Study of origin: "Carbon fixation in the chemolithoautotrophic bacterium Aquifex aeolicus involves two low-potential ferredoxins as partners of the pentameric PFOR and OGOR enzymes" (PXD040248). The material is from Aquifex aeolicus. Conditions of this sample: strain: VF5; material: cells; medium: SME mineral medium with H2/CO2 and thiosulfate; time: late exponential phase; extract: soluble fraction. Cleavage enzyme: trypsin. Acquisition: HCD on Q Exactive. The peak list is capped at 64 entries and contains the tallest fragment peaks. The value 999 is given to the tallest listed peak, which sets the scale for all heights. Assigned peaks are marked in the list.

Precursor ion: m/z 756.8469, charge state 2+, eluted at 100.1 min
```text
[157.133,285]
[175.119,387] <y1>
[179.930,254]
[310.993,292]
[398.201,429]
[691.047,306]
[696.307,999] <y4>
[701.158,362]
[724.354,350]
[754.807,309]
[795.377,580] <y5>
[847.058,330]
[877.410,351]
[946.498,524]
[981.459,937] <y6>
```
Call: ASTNSAWVWYD[Carbamidomethyl]R
Certainty: 0.40